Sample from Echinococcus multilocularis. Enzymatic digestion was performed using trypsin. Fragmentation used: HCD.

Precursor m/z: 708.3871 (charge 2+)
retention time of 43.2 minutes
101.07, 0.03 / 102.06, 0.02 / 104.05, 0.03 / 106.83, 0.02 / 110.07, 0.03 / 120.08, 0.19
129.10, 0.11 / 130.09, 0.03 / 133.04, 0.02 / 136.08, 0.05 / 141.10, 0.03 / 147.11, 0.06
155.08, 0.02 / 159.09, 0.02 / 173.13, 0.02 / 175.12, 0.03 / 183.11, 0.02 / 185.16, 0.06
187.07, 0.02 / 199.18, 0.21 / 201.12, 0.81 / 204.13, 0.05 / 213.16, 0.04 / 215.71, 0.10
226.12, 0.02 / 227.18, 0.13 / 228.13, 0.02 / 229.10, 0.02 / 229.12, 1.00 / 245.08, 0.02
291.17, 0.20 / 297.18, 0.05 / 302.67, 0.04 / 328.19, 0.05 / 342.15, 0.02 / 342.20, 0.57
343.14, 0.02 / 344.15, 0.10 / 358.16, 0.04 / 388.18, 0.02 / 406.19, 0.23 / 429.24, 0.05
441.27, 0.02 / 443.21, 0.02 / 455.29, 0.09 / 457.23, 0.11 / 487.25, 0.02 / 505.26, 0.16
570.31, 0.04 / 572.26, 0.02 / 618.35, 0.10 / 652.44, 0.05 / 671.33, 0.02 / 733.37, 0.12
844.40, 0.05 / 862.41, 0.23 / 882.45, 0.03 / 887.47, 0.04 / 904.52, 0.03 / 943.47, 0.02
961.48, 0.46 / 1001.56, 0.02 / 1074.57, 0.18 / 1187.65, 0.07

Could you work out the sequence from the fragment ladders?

Given a precursor m/z of 708.3871 and a charge of 2+, the neutral mass equals 1414.760 Da.

Series: y; read from: C-terminus; start: water plus a proton (19.018):
y1 147.11: +128.09 = K
y2 204.13: +57.02 = G
y3 291.17: +87.04 = S
y4 406.19: +115.02 = D
y5 505.26: +99.07 = V
y6 618.35: +113.09 = L/I
y7 733.37: +115.02 = D
y8 862.41: +129.04 = E
y9 961.48: +99.07 = V
y10 1074.57: +113.09 = L/I
y11 1187.65: +113.08 = L/I
The gap from the last y ion to the whole peptide (MH+) is 228.12, which corresponds to a gap that could be D + L/I, or E + V

The b-ion series, read from the N-terminus, with a start of 1.007 (one proton):
b2 229.12: +228.11 = a gap that could be D + L/I, or E + V, or M + P
b3 342.20: +113.08 = L/I
b4 455.29: +113.09 = L/I

Combined: {228.11}LLVEDLVDSGK. These steps give only the mass of each gap. I and L are not distinguished.

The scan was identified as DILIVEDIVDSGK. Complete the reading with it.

228.11 Da is DI, whose residues add up to 228.111.
Its calculated mass is 1414.756 Da, and the precursor gives 1414.760.

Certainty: high, 99%
Ion assignments: [(102.06, "imm E"), (129.10, "y1-H2O+"), (130.09, "y1-NH3+"), (147.11, "y1+"), (185.16, "int(IV-CO)"), (199.18, "int(IL-CO)"), (201.12, "a2+"), (204.13, "y2+"), (213.16, "int(IV)"), (227.18, "int(IL)"), (229.12, "b2+"), (245.08, "int(ED)"), (291.17, "y3+"), (328.19, "int(DIV)"), (342.20, "b3+"), (344.15, "int(VED)"), (358.16, "int(EDI)"), (388.18, "y4-H2O+"), (406.19, "y4+"), (443.21, "int(DIVD)"), (455.29, "b4+"), (457.23, "int(IVED)"), (487.25, "y5-H2O+"), (505.26, "y5+"), (618.35, "y6+"), (733.37, "y7+"), (844.40, "y8-H2O+"), (862.41, "y8+"), (943.47, "y9-H2O+"), (961.48, "y9+"), (1074.57, "y10+"), (1187.65, "y11+")]